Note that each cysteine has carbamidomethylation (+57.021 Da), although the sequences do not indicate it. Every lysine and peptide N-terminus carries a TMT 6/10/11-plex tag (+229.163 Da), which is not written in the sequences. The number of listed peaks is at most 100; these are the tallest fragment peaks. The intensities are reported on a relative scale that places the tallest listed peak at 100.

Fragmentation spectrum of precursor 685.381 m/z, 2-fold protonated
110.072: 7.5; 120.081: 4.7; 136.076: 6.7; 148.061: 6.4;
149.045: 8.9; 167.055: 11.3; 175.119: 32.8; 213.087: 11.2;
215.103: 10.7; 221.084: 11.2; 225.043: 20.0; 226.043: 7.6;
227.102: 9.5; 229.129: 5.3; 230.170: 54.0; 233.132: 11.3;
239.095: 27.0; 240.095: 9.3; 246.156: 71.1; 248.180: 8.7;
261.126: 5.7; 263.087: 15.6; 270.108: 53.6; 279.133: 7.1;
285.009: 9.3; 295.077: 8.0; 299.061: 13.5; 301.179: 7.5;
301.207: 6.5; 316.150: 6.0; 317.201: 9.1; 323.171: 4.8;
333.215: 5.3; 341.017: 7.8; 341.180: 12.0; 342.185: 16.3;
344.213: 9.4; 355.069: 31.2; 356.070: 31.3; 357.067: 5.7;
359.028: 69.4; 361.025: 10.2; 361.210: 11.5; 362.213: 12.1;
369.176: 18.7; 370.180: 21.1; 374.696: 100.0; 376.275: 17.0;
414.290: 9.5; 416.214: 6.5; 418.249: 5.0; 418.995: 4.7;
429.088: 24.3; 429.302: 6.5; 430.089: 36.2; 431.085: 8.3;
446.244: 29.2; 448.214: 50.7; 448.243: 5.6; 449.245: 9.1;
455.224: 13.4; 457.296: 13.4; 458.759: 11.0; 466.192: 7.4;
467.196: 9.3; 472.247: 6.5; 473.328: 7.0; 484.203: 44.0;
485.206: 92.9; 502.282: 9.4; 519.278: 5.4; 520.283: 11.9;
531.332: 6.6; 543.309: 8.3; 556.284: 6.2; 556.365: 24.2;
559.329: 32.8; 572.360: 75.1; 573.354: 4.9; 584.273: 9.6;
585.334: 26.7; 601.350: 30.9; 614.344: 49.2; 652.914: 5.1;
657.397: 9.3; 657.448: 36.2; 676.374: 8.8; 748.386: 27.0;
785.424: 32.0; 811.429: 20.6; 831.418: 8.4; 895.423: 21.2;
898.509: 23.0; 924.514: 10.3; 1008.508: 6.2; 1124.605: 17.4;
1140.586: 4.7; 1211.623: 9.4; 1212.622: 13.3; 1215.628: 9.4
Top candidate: SELPELPEAR (prob. 0.99)
Modified residues: only the fixed ones; Monoisotopic mass: 1368.7452 Da; Intensity explained: 22%; Organism: Oceanidesulfovibrio marinus; Stretches of unproven order: P4-E5, P7-E8
Peak assignments: [(175.119, "y1 +R"), (246.156, "y2 +A"), (472.247, "y4 +PE"), (585.334, "y5 +L"), (811.429, "y7 +PE"), (924.514, "y8 +L"), (317.201, "b1 +S"), (446.244, "b2 +E"), (559.329, "b3 +L"), (785.424, "b5 +PE"), (898.509, "b6 +L"), (1124.605, "b8 +PE"), (229.129, "y2-NH3"), (455.224, "y4-NH3"), (418.249, "a2"), (531.332, "a3"), (676.374, "parent-H2O²⁺"), (230.170, "whole tag")]
Likely co-fragmented peptide: ASNVM(ox)M(ox)IVDE (2+), giving y1 148.061, y2 263.087, b3 502.282, b4 601.350, b5 748.386, b6 895.423, b7 1008.508

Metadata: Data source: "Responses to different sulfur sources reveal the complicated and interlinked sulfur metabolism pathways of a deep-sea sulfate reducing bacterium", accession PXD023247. This one is from Oceanidesulfovibrio marinus. Sample details: run type: fraction series; strain: CS1; material: cells. The protein sample was treated with trypsin for digestion. Which instrument and fragmentation? Q Exactive Plus and HCD.